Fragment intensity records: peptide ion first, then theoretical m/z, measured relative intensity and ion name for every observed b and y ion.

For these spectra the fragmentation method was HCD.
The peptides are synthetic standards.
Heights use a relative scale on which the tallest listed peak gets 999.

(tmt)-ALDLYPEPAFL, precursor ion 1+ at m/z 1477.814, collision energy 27
279.17 / 10 (y2), 301.21 / 30 (b1), 414.29 / 50 (b2), 447.26 / 120 (y4), 529.32 / 260 (b3), 642.40 / 300 (b4), 673.36 / 150 (y6), 805.47 / 999 (b5), 836.42 / 60 (y7), 902.52 / 30 (b6),
1031.56 / 330 (b7), 1128.61 / 10 (b8), 1199.65 / 70 (b9), 1346.72 / 70 (b10)

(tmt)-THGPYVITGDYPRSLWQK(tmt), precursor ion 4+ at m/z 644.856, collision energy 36
234.64 / 190 (b2++), 263.15 / 330 (b3++), 311.68 / 270 (b4++), 331.22 / 120 (b1), 376.28 / 290 (y1), 393.21 / 589 (b5++), 442.75 / 110 (b6++), 468.28 / 270 (b2), 504.33 / 140 (y2), 525.30 / 999 (b3),
572.35 / 140 (y7++), 653.88 / 619 (y8++), 690.41 / 120 (y3), 711.39 / 40 (y9++), 739.90 / 250 (y10++), 785.41 / 200 (b5), 790.43 / 450 (y11++), 803.50 / 70 (y4), 846.97 / 280 (y12++), 884.48 / 110 (b6),
890.53 / 140 (y5), 896.50 / 80 (y13++)

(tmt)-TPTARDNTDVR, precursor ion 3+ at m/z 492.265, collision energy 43
175.12 / 959 (y1), 195.11 / 20 (y3++), 274.19 / 999 (y2), 331.22 / 350 (b1), 378.73 / 20 (b5++), 389.21 / 30 (y3), 490.26 / 40 (y4), 493.27 / 50 (b7++), 529.32 / 130 (b3), 543.79 / 30 (b8++),
572.79 / 30 (y10++), 600.36 / 40 (b4), 601.30 / 160 (b9++), 604.30 / 90 (y5), 719.33 / 60 (y6)

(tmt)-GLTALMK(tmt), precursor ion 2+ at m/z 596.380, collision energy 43
287.19 / 719 (b1), 376.28 / 749 (y1), 400.28 / 559 (b2), 501.32 / 679 (b3), 507.32 / 579 (y2), 572.36 / 999 (b4), 620.40 / 320 (y3), 685.44 / 639 (b5), 691.44 / 260 (y4), 792.49 / 240 (y5),
816.49 / 160 (b6), 905.57 / 70 (y6)

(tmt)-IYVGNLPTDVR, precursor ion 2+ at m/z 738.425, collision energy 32
175.12 / 160 (y1), 274.19 / 999 (y2), 343.25 / 210 (b1), 389.21 / 10 (y3), 506.32 / 150 (b2), 587.31 / 50 (y5), 605.39 / 120 (b3), 662.41 / 50 (b4), 700.40 / 20 (y6), 776.45 / 180 (b5),
814.44 / 20 (y7), 871.46 / 100 (y8), 889.53 / 220 (b6), 970.53 / 80 (y9), 986.59 / 10 (b7), 1087.63 / 10 (b8), 1133.59 / 220 (y10), 1202.66 / 380 (b9), 1301.73 / 40 (b10)

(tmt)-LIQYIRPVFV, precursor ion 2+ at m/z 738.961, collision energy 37
265.15 / 290 (y2), 343.25 / 999 (b1), 456.34 / 490 (b2), 461.28 / 140 (y4), 508.83 / 230 (b6++), 584.40 / 430 (b3), 606.89 / 70 (b8++), 617.38 / 70 (y5), 747.46 / 370 (b4), 860.54 / 200 (b5),
893.52 / 100 (y7), 1021.58 / 140 (y8), 1134.67 / 100 (y9)

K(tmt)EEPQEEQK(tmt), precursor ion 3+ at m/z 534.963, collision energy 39
357.21 / 50 (b4++), 376.28 / 420 (y1), 421.23 / 50 (b5++), 485.76 / 190 (b6++), 487.31 / 659 (b2), 494.27 / 100 (y6++), 504.33 / 370 (y2), 616.35 / 999 (b3), 633.38 / 320 (y3), 762.42 / 440 (y4),
890.48 / 40 (y5)

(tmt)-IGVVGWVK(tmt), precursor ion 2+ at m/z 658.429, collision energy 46
343.25 / 370 (b1), 376.28 / 569 (y1), 400.28 / 999 (b2), 475.34 / 320 (y2), 499.34 / 659 (b3), 598.41 / 230 (b4), 655.43 / 340 (b5), 661.42 / 100 (y3), 718.44 / 210 (y4), 817.51 / 90 (y5),
841.51 / 80 (b6), 916.58 / 20 (y6), 940.58 / 20 (b7), 973.60 / 50 (y7)

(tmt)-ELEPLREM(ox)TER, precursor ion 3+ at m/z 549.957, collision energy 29
175.12 / 360 (y1), 304.16 / 50 (y2), 359.21 / 80 (b1), 405.21 / 30 (y3), 472.30 / 80 (b2), 484.29 / 100 (b6++), 524.27 / 999 (y8++), 548.81 / 110 (b7++), 552.24 / 30 (y4), 601.34 / 699 (b3),
622.33 / 50 (b8++), 645.33 / 70 (y10++), 672.86 / 80 (b9++), 681.29 / 60 (y5), 737.38 / 480 (b10++)

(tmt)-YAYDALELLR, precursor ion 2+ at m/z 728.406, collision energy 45
175.12 / 999 (y1), 288.20 / 130 (y2), 393.23 / 460 (b1), 401.29 / 290 (y3), 464.27 / 290 (b2), 530.33 / 40 (y4), 627.33 / 110 (b3), 643.41 / 30 (y5), 714.45 / 340 (y6), 742.36 / 679 (b4),
813.40 / 390 (b5), 829.48 / 30 (y7), 926.48 / 110 (b6), 992.54 / 20 (y8), 1055.52 / 70 (b7), 1063.58 / 40 (y9)

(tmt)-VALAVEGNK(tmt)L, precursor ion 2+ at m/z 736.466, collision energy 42
329.24 / 879 (b1), 400.28 / 999 (b2), 489.36 / 200 (y2), 513.36 / 649 (b3), 584.40 / 699 (b4), 603.40 / 100 (y3), 660.42 / 370 (y4), 670.92 / 30 (b9++), 683.47 / 230 (b5), 789.47 / 230 (y5),
812.51 / 140 (b6), 869.53 / 40 (b7), 888.54 / 140 (y6), 959.57 / 170 (y7), 983.57 / 40 (b8), 1072.66 / 90 (y8), 1143.69 / 120 (y9)